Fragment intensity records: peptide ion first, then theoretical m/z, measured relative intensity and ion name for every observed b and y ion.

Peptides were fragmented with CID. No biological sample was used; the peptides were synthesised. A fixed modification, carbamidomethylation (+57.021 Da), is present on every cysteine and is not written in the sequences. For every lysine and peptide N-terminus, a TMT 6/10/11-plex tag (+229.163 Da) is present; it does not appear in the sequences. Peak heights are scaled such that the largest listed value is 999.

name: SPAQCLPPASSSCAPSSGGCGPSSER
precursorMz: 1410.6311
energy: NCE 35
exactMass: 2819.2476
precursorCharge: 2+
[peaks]
1934.797(999) (y20)
886.465(500) (b6)
1177.490(320) (y12)
773.381(300) (b5)
1669.654(160) (y17)
1248.527(130) (y13)
1643.772(130) (b14)
1837.744(130) (y19)
1252.534(120) (y25^2)
1582.622(110) (y16)
967.902(100) (y20^2)
1495.590(100) (y15)
613.351(80) (b4)
1151.608(80) (b9)
1238.640(80) (b10)
906.373(70) (y9)
983.518(70) (b7)
1572.735(60) (b13)
1740.825(60) (b15)
993.405(50) (y10)
485.292(40) (b3)
1080.571(40) (b8)
1325.672(40) (b11)
632.300(30) (y6)
849.352(30) (y8)
575.278(20) (y5)
792.331(20) (y7)
1024.444(20) (y21^2)
1168.489(20) (y23^2)
1827.857(20) (b16)
1914.889(20) (b17)
1971.910(20) (b18)
$$$$

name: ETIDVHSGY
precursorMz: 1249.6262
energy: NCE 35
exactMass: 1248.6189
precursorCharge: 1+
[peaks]
688.371(999) (b4)
787.440(589) (b5)
924.499(420) (b6)
1011.531(260) (b7)
1068.552(150) (b8)
573.345(70) (b3)
891.421(70) (y8)
460.260(50) (b2)
463.194(20) (y4)
562.262(20) (y5)
677.289(20) (y6)
359.213(10) (b1)
790.373(10) (y7)
$$$$

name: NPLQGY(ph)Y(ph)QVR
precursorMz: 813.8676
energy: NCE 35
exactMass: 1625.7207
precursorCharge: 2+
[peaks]
344.213(999) (b1)
1283.522(919) (y9)
682.409(529) (b4)
945.327(450) (y6)
554.350(310) (b3)
1186.469(230) (y8)
1452.616(120) (b9)
642.265(100) (y9^2)
739.430(100) (b5)
441.266(90) (b2)
982.460(80) (b6)
1353.548(60) (b8)
645.276(40) (y4)
888.305(40) (y5)
274.187(30) (y2)
402.246(30) (y3)
537.196(30) (y7^2)
1225.489(30) (b7)
473.167(20) (y6^2)
$$$$

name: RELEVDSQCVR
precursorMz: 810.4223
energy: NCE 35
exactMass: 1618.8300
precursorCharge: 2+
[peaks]
649.309(999) (y5)
971.536(849) (b6)
757.441(160) (b4)
863.404(120) (y7)
723.366(80) (b10^2)
1445.726(80) (b10)
628.398(70) (b3)
673.832(70) (b9^2)
1234.573(70) (y10)
486.272(60) (b6^2)
856.509(50) (b5)
1105.531(50) (y9)
386.271(40) (b1)
764.336(40) (y6)
1186.627(30) (b8)
515.314(20) (b2)
562.277(20) (y4)
593.817(20) (b8^2)
992.447(20) (y8)
434.218(10) (y3)
617.790(10) (y10^2)
1058.568(10) (b7)
1346.657(10) (b9)
$$$$